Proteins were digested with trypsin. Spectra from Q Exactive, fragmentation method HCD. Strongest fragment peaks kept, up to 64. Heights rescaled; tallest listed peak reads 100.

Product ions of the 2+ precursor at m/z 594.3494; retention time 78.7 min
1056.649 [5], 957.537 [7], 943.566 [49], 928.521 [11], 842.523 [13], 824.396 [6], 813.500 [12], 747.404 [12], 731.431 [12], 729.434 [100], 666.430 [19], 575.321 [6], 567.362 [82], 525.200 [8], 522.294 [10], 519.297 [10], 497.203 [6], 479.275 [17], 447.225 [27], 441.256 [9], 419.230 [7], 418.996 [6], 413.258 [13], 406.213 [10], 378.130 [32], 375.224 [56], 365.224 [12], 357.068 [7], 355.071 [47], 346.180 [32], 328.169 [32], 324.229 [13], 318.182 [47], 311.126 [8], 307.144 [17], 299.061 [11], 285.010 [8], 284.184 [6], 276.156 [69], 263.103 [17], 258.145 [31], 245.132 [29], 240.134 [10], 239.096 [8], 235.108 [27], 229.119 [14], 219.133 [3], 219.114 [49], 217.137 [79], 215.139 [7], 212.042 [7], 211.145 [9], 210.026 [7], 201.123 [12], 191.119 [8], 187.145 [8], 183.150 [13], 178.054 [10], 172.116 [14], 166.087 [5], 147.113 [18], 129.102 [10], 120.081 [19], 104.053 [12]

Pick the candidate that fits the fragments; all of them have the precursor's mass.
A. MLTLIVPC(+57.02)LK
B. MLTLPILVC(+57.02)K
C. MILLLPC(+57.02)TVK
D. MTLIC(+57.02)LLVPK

Choose B, MLTLPILVC(+57.02)K.

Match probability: 99%
Peak assignments:
M immonium 104.05
y1-H2O 129.10
y1 147.11
a2 217.14
b2 245.13
y2 307.14
a3 318.18
internal-LPI 324.23
b3-H2O 328.17
b3 346.18
y6^2 365.22
y3 406.21
b4-H2O 441.26
y4 519.30
y6 729.43
y7 842.52
y8 943.57
y9 1056.65